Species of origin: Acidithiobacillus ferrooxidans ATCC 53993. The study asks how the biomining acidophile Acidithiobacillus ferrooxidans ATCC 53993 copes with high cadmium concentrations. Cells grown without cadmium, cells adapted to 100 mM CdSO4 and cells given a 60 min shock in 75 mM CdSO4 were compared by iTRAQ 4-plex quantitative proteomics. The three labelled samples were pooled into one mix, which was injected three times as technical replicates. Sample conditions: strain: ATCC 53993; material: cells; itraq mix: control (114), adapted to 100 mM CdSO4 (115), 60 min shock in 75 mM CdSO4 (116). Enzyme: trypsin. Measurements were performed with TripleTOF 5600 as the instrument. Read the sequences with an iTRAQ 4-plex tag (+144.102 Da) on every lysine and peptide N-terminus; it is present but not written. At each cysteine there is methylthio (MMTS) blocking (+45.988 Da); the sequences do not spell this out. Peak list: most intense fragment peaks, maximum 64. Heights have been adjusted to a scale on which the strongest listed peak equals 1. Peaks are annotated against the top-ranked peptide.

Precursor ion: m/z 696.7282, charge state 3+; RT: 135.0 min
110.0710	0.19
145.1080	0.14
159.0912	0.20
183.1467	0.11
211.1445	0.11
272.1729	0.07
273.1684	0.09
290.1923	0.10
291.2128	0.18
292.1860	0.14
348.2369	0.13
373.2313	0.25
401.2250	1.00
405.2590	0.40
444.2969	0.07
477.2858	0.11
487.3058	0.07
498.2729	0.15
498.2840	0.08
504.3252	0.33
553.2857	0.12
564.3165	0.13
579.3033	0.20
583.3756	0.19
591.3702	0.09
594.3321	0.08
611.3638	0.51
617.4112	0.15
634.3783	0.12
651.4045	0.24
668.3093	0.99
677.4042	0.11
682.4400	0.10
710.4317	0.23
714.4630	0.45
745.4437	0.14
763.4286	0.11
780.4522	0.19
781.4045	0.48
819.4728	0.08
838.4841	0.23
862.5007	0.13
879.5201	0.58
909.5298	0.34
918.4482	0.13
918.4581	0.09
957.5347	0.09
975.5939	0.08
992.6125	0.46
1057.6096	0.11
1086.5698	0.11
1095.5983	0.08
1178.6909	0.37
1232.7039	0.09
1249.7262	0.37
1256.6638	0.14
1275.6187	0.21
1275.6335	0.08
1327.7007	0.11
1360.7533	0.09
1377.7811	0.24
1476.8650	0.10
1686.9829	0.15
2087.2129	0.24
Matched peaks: 291.21 = y1 +K; 348.24 = y2 +G; 405.26 = y3 +G; 504.33 = y4 +V; 617.41 = y5 +L; 714.46 = y6 +P; 1057.61 = y9 +EDV; 553.29 = b3 +FFN; 668.31 = b4 +D; 781.40 = b5 +I; 918.46 = b6 +H; 1275.62 = b9 +IED; 487.31 = y4-NH3; 110.07 = immonium H; 145.11 = intact tag
Proposed sequence: FFNDIHIEDVPLVGGK
Posterior probability: 0.99
Mods: only the fixed ones
Monoisotopic mass: 2087.1295 Da
Bond coverage: 12 of 15
Measured neutral mass: 2087.163 Da
Further peaks fit a co-eluting peptide: AGQPLVQAWIVEFGKR, charge 3, m/z 696.40; its peaks: 273.17 = b2; 401.23 = b3; 611.36 = b5; 651.40 = y4; 710.43 = b6; 780.45 = y5; 879.52 = y6; 909.53 = b8; 1249.73 = y9; 1377.78 = y10; 1686.98 = y13